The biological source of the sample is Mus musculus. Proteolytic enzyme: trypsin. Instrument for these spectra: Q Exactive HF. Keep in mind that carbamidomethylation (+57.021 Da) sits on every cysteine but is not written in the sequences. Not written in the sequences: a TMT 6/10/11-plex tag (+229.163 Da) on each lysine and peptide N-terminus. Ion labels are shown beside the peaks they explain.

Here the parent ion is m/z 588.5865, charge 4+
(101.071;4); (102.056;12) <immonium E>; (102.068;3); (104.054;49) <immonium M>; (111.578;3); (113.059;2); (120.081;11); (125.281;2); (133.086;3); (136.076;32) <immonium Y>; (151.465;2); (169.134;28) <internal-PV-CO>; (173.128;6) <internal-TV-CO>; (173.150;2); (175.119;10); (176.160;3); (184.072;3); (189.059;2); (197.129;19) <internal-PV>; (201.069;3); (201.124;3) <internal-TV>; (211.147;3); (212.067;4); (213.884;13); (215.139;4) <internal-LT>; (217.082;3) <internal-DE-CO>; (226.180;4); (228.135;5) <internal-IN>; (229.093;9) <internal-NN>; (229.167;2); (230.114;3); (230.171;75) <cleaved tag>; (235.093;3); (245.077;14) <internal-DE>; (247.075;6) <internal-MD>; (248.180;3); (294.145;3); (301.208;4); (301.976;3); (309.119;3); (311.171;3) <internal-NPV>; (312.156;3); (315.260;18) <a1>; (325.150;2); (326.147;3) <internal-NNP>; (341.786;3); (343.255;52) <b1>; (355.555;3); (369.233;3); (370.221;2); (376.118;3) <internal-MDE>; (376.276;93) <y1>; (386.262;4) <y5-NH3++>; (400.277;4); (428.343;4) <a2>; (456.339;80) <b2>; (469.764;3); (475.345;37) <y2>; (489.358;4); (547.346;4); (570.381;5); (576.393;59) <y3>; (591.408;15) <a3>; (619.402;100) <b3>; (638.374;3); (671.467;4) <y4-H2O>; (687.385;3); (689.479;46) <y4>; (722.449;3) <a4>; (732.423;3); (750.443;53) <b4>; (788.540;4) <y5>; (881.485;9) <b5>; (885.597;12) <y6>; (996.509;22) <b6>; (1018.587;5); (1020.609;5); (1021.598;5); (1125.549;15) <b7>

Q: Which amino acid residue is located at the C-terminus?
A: Residue: lysine (K).

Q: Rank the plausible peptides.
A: ILYMMDEINNPVLTVK
Estimated confidence: confident, 99%
Lower-ranked matches: none

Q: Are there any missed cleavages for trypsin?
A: It has none.

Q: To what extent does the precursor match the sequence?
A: The theoretical value, m/z 588.5834, yields a relative error of +5.2 ppm.

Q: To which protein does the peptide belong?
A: Cytochrome c oxidase subunit 2 (Mtco2, P00405), residues 83 to 98; it is shared, with other genes numbering 1.

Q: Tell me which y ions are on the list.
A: y1, y2, y3, y4, y5 and y6.